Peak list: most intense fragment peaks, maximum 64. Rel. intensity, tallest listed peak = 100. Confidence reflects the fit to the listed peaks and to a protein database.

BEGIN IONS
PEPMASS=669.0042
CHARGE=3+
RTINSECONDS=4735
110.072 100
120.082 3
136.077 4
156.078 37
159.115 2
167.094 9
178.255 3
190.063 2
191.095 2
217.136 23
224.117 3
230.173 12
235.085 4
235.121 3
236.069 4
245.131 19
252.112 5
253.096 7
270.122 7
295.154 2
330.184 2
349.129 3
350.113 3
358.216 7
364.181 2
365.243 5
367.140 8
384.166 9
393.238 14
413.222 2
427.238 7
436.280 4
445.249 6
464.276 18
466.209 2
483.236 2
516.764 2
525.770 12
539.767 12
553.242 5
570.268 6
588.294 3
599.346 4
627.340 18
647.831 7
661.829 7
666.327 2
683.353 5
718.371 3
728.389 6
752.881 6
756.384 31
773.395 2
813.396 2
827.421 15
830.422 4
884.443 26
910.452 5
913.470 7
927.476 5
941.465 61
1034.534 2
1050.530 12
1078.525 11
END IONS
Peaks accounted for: 110.072 [imm(H)]; 120.082 [imm(F)]; 136.077 [imm(Y)]; 156.078 [y1]; 217.136 [internal-PF-CO]; 230.173 [cleaved tag]; 235.121 [internal-HP]; 245.131 [internal-PF]; 252.112 [y2-H2O]; 253.096 [y2-NH3]; 270.122 [y2]; 358.216 [internal-PFL]; 365.243 [a1]; 367.140 [y3-NH3]; 384.166 [y3]; 393.238 [b1]; 436.280 [a2]; 445.249 [internal-PFLS]; 464.276 [b2]; 466.209 [y4-NH3]; 483.236 [y4]; 539.767 [b8^2]; 553.242 [y5-NH3]; 570.268 [y5]; 588.294 [b9^2]; 599.346 [a3]; 627.340 [b3]; 661.829 [b10^2]; 666.327 [y6-NH3]; 683.353 [y6]; 718.371 [b11^2]; 728.389 [a4]; 752.881 [b12-H2O^2]; 756.384 [b4]; 813.396 [y7-NH3]; 827.421 [b5]; 830.422 [y7]; 884.443 [b6]; 910.452 [y8-NH3]; 913.470 [a7]; 927.476 [y8]; 941.465 [b7]; 1050.530 [a8]; 1078.525 [b8]
Putative peptide: [TMT6plex]-YAYEAGGHPFLSVNNH
Confidence: very high, 99%
Monoisotopic mass: 2003.9693 Da; Error: +10.7 ppm; Explained intensity: 88%; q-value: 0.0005; From protein: Putative aminopeptidase (Dhaf_2391, B8FTI6); Position in protein: 44-59; Cleavage: one end was not made by the enzyme

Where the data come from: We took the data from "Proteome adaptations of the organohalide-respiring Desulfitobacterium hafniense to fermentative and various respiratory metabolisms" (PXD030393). In terms of species, the sample is from Desulfitobacterium hafniense DCB-2. Sample conditions: strain: DCB-2; material: cells; extract: OFF-Gel peptide fraction; fraction: 08. Proteins were cut into peptides with trypsin. Spectra from Orbitrap Fusion Lumos, fragmentation method HCD.